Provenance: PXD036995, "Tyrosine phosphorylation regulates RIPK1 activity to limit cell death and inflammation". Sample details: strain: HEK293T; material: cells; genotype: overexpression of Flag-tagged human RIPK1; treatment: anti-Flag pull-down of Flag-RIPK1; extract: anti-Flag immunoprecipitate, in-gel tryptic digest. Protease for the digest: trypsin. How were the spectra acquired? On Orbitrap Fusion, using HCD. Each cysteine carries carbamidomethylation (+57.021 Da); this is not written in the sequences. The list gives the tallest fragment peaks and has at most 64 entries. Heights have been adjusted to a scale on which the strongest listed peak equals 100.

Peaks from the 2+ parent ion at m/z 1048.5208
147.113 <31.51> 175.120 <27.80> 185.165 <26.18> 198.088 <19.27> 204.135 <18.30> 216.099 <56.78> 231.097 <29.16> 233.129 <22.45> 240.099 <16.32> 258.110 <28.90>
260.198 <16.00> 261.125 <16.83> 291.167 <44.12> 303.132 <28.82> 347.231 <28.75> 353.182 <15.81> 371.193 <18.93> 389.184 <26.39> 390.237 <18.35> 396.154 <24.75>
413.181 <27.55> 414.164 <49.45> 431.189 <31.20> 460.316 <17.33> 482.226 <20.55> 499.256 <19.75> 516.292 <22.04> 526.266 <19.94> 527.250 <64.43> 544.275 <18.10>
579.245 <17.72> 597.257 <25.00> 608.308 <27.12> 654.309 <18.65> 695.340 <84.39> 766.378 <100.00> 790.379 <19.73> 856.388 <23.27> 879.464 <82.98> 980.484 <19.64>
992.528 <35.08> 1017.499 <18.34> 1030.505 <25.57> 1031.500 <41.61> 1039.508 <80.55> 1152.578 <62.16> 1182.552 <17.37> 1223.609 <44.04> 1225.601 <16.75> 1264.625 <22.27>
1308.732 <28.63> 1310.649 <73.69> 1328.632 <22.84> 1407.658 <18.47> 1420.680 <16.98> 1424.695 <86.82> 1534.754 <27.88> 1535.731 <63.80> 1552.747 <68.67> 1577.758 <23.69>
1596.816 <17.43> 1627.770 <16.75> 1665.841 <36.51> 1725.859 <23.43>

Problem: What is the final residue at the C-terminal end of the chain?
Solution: Lysine (K).

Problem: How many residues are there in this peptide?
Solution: 19 residues long.

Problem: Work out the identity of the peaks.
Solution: 147.113 -> y1 | 198.088 -> b2-H2O | 204.135 -> y2 | 216.099 -> b2 | 291.167 -> y3 | 303.132 -> b3 | 390.237 -> y4 | 413.181 -> b4-H2O | 414.164 -> b4-NH3 | 431.189 -> b4 | 526.266 -> b5-H2O | 527.250 -> b5-NH3 | 544.275 -> b5 | 608.308 -> y5 | 695.340 -> y6 | 766.378 -> y7 | 856.388 -> b8-NH3 | 879.464 -> y8 | 1039.508 -> prec-H2O^2+ | 1152.578 -> y10 | 1223.609 -> y11 | 1310.649 -> y12 | 1407.658 -> y13-NH3 | 1424.695 -> y13 | 1535.731 -> y14-NH3 | 1552.747 -> y14 | 1665.841 -> y15

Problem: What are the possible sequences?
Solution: QSSQIQNSACILASW(+31.99)VSGK (very likely)

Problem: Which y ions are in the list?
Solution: y1, y2, y3, y4, y5, y6, y7, y8, y10, y11, y12, y13, y14 and y15.

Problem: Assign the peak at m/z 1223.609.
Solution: m/z: 1223.609 | Ion: y11 | Description: the last 11 residues (ACILASWVSGK), charge 1+

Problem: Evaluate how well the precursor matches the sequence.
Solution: That is an error of +12.7 ppm, since the calculated m/z is 1048.5075.

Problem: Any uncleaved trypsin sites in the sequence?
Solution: No site was missed.